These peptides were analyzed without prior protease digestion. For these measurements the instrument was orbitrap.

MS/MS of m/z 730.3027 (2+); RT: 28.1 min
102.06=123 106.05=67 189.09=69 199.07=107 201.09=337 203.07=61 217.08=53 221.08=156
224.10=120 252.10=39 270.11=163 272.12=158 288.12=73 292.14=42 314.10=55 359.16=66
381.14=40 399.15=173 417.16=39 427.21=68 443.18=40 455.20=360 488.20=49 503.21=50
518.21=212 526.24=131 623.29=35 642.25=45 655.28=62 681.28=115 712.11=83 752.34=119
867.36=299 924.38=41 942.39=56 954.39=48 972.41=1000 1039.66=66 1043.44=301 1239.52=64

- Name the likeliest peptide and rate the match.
  ESAEAPGHYPAEDS
Certainty: 99%

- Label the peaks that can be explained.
  106.05	y1
221.08	y2
518.21	y5
681.28	y6
972.41	y9
1043.44	y10
217.08	b2
288.12	b3
417.16	b4
488.20	b5
942.39	b9
1239.52	b12
203.07	y2-H2O
954.39	y9-H2O
199.07	b2-H2O
270.11	b3-H2O
399.15	b4-H2O
924.38	b9-H2O
102.06	a1
189.09	a2
201.09	AE internal
272.12	AEA internal
292.14	PGH internal
359.16	SAEA internal
455.20	PGHY internal
623.29	PGHYPA internal

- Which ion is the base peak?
  Peak at m/z 972.41, assigned y9: the last 9 residues (PGHYPAEDS), charge 1+.